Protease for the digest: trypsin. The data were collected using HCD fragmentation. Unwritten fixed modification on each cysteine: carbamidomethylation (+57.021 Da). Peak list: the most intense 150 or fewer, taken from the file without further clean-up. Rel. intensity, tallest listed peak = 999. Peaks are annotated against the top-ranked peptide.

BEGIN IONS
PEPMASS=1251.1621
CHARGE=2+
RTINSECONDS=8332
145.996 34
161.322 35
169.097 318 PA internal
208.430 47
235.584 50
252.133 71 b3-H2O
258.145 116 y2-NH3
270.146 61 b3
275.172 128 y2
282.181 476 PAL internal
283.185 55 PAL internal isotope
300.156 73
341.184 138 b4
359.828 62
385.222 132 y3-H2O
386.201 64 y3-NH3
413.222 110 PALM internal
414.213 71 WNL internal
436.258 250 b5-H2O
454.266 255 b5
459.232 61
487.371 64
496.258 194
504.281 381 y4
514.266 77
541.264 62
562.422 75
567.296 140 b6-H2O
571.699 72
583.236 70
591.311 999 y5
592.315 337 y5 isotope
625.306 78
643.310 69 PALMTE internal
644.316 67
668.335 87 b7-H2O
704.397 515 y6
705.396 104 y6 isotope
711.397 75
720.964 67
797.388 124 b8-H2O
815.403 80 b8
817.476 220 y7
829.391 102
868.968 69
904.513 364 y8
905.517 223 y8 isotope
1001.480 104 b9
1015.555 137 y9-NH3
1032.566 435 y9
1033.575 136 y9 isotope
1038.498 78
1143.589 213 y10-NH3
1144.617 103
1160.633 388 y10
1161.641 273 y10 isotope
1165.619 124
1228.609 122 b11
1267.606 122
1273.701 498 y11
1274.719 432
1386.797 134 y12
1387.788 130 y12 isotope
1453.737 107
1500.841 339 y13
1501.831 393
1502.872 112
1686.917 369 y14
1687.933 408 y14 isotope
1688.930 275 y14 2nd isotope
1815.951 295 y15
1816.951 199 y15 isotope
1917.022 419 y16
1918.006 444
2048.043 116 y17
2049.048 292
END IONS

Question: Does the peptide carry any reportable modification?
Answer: Modifications to report: none.

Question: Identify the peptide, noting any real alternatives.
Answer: ATPALMTEWNLLQQSLLSTQQK
Confidence: 99%

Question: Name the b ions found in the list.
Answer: b3, b4, b5, b8, b9 and b11.

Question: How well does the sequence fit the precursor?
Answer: theoretical_mz=1251.1571; error=+4.0 ppm.

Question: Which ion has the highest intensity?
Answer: m/z 591.311 is assigned as y5, that is, the last 5 residues (STQQK), charge 1+.

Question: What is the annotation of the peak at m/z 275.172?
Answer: The signal at m/z 275.172 is annotated y2: the last 2 residues (QK), charge 1+.